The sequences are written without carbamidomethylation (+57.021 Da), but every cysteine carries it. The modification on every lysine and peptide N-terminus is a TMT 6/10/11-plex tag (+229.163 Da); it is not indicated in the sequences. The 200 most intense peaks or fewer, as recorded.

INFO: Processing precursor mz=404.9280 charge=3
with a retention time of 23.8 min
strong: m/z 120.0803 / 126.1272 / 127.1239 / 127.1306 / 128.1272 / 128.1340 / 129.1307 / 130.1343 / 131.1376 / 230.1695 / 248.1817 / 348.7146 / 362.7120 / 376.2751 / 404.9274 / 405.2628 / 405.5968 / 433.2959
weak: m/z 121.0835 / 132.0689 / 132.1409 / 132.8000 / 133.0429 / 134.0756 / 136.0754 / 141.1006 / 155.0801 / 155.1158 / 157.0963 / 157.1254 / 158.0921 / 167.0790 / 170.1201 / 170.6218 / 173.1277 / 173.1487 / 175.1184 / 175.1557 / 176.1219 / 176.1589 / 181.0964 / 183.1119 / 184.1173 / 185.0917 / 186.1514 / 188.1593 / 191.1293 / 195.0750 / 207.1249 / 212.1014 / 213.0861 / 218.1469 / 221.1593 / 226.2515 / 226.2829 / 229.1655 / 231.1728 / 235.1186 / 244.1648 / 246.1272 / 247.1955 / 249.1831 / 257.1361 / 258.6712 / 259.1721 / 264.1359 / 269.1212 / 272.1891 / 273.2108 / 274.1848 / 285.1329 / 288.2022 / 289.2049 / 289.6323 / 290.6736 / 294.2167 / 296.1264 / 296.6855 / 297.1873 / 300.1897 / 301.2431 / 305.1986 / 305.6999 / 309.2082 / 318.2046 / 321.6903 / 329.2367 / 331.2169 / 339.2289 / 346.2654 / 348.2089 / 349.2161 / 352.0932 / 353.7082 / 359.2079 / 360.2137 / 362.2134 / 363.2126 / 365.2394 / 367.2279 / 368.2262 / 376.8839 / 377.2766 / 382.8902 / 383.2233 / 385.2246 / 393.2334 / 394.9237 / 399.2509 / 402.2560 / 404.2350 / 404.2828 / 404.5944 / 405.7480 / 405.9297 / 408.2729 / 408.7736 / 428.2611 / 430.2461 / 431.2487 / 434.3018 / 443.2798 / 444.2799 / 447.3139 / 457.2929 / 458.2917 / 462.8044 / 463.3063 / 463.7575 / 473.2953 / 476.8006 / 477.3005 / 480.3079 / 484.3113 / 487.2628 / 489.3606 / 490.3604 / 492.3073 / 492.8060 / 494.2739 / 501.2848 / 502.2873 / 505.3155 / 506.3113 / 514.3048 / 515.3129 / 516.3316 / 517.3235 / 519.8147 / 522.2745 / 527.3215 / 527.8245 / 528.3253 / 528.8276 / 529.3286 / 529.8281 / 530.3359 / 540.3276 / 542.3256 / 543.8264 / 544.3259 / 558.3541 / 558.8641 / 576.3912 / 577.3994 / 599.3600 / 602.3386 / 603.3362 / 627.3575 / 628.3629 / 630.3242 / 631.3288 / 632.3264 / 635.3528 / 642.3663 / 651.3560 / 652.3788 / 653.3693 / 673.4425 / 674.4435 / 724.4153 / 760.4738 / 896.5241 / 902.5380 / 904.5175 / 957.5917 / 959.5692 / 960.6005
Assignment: VPNPSLK
Confidence: 95%
Mods: only the fixed ones | Elemental formula: C50[13C]8H99N11[15N]2O14 | Monoisotopic mass: 1211.7644 Da | Precursor mass error: -1.8 ppm | Matched intensity: 55% | Bond coverage: 5 of 6
Annotation:
376.2751 y1+
489.3606 y2+
576.3912 y3+
673.4425 y4+
329.2367 b1+
540.3276 b3+
724.4153 b5+
408.2729 b2-H2O+
301.2431 a1+
399.2509 parent-NH3+++
404.9274 parent+++
230.1695 tag ion
126.1272 reporter ion
127.1239 reporter ion
127.1306 reporter ion
128.1272 reporter ion
128.1340 reporter ion
129.1307 reporter ion
130.1343 reporter ion
131.1376 reporter ion
132.1409 reporter ion isotope
231.1728 tag ion isotope
377.2766 y1+ isotope
405.2628 parent+++ isotope
405.5968 parent+++ 2nd isotope
405.9297 parent+++ 3rd isotope
490.3604 y2+ isotope
577.3994 y3+ isotope
674.4435 y4+ isotope

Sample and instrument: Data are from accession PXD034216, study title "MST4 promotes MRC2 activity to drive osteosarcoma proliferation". Organism: Homo sapiens. Conditions of this sample: strain: SaOS-2; material: osteosarcoma cells; tmt mix: MST4 overexpression and empty vector control, three replicates each. For digestion, trypsin was used. The fragmentation method was HCD, and the measurements were made on Orbitrap Fusion.